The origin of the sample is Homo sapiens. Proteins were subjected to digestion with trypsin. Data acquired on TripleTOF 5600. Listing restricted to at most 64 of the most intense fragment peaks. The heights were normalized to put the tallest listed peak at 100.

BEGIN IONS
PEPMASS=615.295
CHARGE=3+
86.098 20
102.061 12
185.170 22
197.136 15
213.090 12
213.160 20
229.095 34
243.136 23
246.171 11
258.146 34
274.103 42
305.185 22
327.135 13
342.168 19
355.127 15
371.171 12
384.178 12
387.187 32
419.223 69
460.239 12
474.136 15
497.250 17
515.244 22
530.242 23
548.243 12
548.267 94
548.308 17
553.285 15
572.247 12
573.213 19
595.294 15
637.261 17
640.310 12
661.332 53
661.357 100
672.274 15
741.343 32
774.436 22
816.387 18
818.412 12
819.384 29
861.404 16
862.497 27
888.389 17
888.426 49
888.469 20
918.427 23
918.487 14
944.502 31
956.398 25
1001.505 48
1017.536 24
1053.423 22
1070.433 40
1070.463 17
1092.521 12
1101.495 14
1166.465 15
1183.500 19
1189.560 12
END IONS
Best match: SGELQGGPDDNLIEGGGTK, 0.99
PTMs: none; Elemental formula: C75H122N22O32; Theoretical neutral mass: 1842.8595 Da; Intensity explained: 38%; Bond coverage: 9 of 18; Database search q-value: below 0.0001; Protein match: Exocyst complex component 4 (EXOC4, Q96A65); Species: Homo sapiens; Measured neutral mass: 1842.863 Da; Order not fixed by the main ion series: S1-E3, G6-D10, G17-K19
Peak identities: imm(L/I) at 86.098, b3 at 274.103, y3 at 305.185, b4 at 387.187, y5 at 419.223, b5 at 515.244, y6 at 548.267, y7 at 661.357, y8 at 774.436, y9 at 888.469, b10 at 956.398, b11-NH3 at 1053.423, b11 at 1070.433, y11-NH3 at 1101.495, b12 at 1183.500